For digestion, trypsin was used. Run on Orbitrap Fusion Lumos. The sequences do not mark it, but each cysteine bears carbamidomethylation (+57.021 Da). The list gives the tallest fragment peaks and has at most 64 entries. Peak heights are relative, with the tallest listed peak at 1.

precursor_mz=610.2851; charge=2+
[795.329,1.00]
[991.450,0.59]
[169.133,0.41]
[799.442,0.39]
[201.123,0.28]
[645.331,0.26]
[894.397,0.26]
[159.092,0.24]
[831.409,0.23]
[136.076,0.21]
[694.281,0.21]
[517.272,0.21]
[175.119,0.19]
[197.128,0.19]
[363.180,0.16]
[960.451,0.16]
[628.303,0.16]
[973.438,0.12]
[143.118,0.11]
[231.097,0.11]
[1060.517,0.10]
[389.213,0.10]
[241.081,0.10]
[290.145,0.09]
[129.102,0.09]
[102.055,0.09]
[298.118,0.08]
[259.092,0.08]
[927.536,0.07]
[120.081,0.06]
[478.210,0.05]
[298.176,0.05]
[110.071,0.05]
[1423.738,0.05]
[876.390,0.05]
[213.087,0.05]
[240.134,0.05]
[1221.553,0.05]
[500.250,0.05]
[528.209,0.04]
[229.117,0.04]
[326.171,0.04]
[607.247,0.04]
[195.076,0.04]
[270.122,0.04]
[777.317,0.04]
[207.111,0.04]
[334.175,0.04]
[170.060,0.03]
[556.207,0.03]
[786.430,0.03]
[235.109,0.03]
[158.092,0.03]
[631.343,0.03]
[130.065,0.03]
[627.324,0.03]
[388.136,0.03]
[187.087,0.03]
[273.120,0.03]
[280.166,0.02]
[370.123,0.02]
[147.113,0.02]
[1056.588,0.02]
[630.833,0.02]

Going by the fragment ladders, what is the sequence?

The 2+ precursor at m/z 610.2851 corresponds to a neutral mass of 1218.556 Da.

y series | from C-terminus | start H2O + H+ (19.018):
y1 175.119: +156.101 = R
y3 363.180: +188.061 = a gap (could be G + M, or S + T, in either order)
y4 478.210: +115.030 = D
y5 607.247: +129.037 = E
y6 694.281: +87.034 = S
y7 795.329: +101.048 = T
y8 894.397: +99.068 = V
y9 991.450: +97.053 = P
The gap from the last y ion to the whole peptide (MH+) is 228.11, which corresponds to a gap (could be D + L/I, or E + V, or M + P, in either order)

Reading from the N-terminal end, the b series starts at a proton (1.007):
b2 229.117: +228.110 = a gap (could be D + L/I, or E + V, or M + P, in either order)
b3 326.171: +97.054 = P

From these steps alone: [gap 228.110]PVTSED[gap 188.061]R.

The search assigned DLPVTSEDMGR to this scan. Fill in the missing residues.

DL weighs 228.111, for the gap of 228.110.
MG weighs 188.062, for the gap of 188.061.
The whole peptide comes to 1218.555 Da, against 1218.556 measured.

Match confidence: 0.99
Ions assigned: 102.06 = immonium E, 158.09 = y1-NH3, 169.13 = PV-CO internal, 175.12 = y1, 197.13 = PV internal, 201.12 = a2, 229.12 = b2, 298.18 = a3, 326.17 = b3, 363.18 = y3, 478.21 = y4, 607.25 = y5, 694.28 = y6, 777.32 = y7-H2O, 795.33 = y7, 876.39 = y8-H2O, 894.40 = y8, 973.44 = y9-H2O, 991.45 = y9